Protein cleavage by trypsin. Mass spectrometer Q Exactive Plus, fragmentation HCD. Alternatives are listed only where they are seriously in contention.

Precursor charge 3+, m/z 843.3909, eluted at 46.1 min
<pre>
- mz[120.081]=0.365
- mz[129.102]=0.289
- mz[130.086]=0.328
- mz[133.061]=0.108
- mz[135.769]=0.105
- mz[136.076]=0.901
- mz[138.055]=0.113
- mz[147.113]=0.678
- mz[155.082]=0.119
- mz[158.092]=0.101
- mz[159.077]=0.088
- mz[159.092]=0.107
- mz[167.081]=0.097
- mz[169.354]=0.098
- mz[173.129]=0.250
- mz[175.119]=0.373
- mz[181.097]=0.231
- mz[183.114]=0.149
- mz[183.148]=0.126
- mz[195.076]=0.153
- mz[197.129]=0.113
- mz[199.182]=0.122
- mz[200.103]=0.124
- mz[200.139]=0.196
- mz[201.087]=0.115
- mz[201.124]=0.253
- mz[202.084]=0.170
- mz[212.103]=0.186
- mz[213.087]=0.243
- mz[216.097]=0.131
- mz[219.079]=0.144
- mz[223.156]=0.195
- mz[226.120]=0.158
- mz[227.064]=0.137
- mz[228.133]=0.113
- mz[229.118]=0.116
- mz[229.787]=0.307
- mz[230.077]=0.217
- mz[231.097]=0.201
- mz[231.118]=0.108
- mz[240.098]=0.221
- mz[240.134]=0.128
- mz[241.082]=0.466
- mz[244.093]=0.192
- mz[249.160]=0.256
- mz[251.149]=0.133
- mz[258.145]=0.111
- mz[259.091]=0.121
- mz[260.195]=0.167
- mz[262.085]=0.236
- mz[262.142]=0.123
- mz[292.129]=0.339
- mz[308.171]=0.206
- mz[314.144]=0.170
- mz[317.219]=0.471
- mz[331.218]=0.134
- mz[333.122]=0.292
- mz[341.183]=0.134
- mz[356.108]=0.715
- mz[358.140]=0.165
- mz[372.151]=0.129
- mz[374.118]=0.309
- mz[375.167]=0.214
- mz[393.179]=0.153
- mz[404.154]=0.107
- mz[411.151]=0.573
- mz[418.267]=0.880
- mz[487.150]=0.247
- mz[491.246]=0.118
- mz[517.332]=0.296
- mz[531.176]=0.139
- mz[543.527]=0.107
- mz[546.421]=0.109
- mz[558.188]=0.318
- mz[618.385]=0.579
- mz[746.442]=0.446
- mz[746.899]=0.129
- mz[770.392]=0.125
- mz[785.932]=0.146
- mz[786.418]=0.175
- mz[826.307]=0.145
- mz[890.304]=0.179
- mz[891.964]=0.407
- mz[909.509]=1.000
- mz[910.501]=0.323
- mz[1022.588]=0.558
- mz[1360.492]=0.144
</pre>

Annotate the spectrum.
y1-H2O	129.10
y1-NH3	130.09
Y immonium	136.08
y1	147.11
int. TG	159.08
int. AQ	200.10
int. NI-CO	200.14
y4-NH3 2+	201.12
int. DN-CO	202.08
int. QD-CO	216.10
int. AM(ox)	219.08
int. NI	228.13
int. DN	230.08
a2	231.10
int. VTG-H2O	240.13
b2-H2O	241.08
int. QD	244.09
int. VTG	258.15
b2	259.09
y2	260.20
int. M(ox)N	262.09
int. YQ	292.13
int. NAQ	314.14
y3	317.22
int. AM(ox)N	333.12
b3-H2O	356.11
int. QQD	372.15
b3	374.12
int. YQT-H2O	375.17
int. YQT	393.18
y4	418.27
b4-H2O	487.15
y5	517.33
b5-H2O	558.19
y6	618.39
y7	746.44
y13 2+	746.90
b8-H2O	890.30
y8	909.51
y9	1022.59

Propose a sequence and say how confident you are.
EEDMAM(ox)NAQQDNILYQTVTGLK
Estimated confidence: confident, 99%